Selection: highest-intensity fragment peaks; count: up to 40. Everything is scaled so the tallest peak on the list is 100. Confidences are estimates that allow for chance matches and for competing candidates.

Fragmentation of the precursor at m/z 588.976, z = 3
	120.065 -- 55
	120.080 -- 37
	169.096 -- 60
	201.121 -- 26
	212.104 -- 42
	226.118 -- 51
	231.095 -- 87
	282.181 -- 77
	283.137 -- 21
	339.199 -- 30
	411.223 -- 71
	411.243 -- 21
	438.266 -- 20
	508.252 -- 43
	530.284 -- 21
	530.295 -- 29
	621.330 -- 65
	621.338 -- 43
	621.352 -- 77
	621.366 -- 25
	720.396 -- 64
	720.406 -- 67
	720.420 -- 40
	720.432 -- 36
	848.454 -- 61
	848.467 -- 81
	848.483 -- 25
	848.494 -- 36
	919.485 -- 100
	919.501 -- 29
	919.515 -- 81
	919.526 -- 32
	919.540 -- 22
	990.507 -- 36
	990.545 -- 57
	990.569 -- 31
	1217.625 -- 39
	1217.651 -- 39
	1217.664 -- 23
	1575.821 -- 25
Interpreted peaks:
mz,ion
120.07,y(1)
530.28,y(5)
212.10,b(2)
283.14,b(3)
508.25,b(5)
621.34,b(6)
720.41,b(7)
848.47,b(8)
919.50,b(9)
990.55,b(10)
231.10,y(2)-H2O
1217.63,b(13)-H2O
282.18,int. PAL
411.22,int. PALE
Potential peptides:
- NPAPQIVQAASSAPALET - 99%
PTMs: none
Chemical formula: C76H125N21O27
Share of listed intensity explained: 40%
Bond coverage: 10 of 17
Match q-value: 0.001
Precursor neutral mass: 1763.906 Da

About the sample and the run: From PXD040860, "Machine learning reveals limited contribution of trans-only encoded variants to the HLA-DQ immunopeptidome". organism=Homo sapiens. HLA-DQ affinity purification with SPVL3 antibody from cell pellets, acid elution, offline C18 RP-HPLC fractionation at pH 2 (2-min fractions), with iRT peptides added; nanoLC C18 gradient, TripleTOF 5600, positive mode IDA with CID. The sample: run type: fraction series; strain: IHW09090; material: HLA-homozygous B lymphoblastoid cells; medium: RPMI with 15% fetal bovine serum and sodium pyruvate; extract: HLA-DQ-bound peptides (SPVL3 antibody affinity eluate); fraction: RP-HPLC fraction 21. Prep note: protease digestion skipped. Spectra were acquired on TripleTOF 5600.